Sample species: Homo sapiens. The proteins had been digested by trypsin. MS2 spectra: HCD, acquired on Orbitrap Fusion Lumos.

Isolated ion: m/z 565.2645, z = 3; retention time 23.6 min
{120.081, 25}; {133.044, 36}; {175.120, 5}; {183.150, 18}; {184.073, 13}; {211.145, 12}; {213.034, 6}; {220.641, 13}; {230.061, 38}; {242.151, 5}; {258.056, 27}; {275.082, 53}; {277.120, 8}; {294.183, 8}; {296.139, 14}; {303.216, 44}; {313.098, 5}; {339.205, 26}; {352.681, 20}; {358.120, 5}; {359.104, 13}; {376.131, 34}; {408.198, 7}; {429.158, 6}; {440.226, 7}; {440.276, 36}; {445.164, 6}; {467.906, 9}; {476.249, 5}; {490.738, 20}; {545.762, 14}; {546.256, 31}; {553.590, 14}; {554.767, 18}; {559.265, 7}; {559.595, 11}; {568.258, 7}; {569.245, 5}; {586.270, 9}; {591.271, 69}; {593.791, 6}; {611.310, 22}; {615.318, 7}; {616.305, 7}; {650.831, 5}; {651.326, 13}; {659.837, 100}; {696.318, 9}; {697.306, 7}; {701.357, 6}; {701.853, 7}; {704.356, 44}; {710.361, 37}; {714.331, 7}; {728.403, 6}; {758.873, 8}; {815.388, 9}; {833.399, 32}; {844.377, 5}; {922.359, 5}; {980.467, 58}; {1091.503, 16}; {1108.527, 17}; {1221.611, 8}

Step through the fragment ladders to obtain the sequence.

The precursor at m/z 565.2645, charge 3+, has a neutral mass of 1692.772 Da.

y ions, from the C-terminus, starting at water plus a proton (19.018):
y2 303.216: +284.198 = possibly K + R (order not shown)
y3 440.276: +137.060 = H
y4 591.271: +150.995 = C(+47.98)
y5 704.356: +113.085 = L/I
y6 833.399: +129.043 = E
y7 980.467: +147.068 = F
y8 1108.527: +128.060 = Q
y9 1221.611: +113.084 = L/I
From the last y ion up to MH+: 472.17 = an unread stretch

Starting from a proton (1.007), the b series reads from the N-terminus:
b2 275.082: +274.075 = possibly C(+57.02) + N (order not shown)
b3 376.131: +101.049 = T
b5 586.270: +210.139 = possibly L/I + P (order not shown)
b6 714.331: +128.061 = Q

The complement of y 1221.611 lies 97.04 from b 376.131: P

That gives [gap 274.075]TPLQFELC(triox)H[gap 284.198]; these steps do not settle the rest. Read L as L or I.

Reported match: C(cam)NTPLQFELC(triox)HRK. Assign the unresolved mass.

274.075 Da is C(cam)N, whose residues add up to 274.074.
284.198 Da is RK, whose residues add up to 284.196.
The whole peptide comes to 1692.771 Da, against 1692.772 measured.

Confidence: 90%
Fragment annotation: 659.837: y10^2 | 591.271: y4 | 980.467: y7 | 275.082: b2 | 704.356: y5 | 303.216: y2 | 710.361: y11^2 | 440.276: y3 | 133.044: a1 | 376.131: b3 | 833.399: y6 | 546.256: y8-17^2 | 258.056: b2-17 | 339.205: int. PLQ | 120.081: imm(F) | 611.310: y9^2 | 352.681: y5^2 | 490.738: y7^2 | 183.150: int. PL-28 | 554.767: y8^2 | 1108.527: y8 | 1091.503: y8-17 | 296.139: y4^2 | 545.762: y8-18^2 | 220.641: y3^2 | 359.104: b3-17 | 651.326: y10-17^2 | 211.145: int. PL | 559.595: precursor-17^3 | 586.270: b5 | 696.318: b6-18 | 815.388: y6-18 | 1221.611: y9 | 758.873: y12-17^2 | 277.120: int. FE | 697.306: b6-17 | 559.265: precursor-18^3 | 568.258: b5-18 | 440.226: y10^3 | 408.198: y6-18^2 | 701.853: y11-17^2 | 714.331: b6 | 615.318: int. PLQFE | 701.357: y11-18^2 | 445.164: int. C(triox)HR | 728.403: int. PLQFEL | 358.120: b3-18 | 650.831: y10-18^2 | 242.151: int. LQ | 844.377: b7-17 | 569.245: b5-17